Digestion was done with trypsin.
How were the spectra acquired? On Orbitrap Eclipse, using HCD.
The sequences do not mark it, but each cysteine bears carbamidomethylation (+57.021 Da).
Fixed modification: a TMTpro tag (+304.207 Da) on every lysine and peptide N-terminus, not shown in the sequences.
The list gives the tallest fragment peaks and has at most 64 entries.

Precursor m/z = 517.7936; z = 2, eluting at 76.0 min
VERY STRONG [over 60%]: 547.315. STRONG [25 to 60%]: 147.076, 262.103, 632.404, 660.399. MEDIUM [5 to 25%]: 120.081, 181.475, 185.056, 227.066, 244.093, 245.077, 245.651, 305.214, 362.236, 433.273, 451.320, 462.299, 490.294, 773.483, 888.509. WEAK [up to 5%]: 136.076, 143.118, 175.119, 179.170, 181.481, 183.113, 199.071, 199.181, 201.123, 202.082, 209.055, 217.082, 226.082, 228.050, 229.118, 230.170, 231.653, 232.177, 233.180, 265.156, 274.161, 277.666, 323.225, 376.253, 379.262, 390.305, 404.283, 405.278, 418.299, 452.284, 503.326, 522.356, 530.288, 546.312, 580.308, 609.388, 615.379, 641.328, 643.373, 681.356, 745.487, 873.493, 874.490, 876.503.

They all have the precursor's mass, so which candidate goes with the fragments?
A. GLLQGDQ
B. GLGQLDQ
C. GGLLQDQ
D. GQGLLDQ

D, sequence GQGLLDQ.

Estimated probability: 99%
Explained peaks: 547.315 = b3, 660.399 = b4, 632.404 = a4, 147.076 = y1, 262.103 = y2, 490.294 = b2, 245.077 = y2-NH3, 362.236 = b1, 244.093 = y2-H2O, 305.214 = whole tag, 462.299 = a2, 773.483 = b5, 888.509 = b6, 745.487 = a5, 229.118 = internal LD, 643.373 = b4-NH3, 201.123 = internal LD-CO, 530.288 = b3-NH3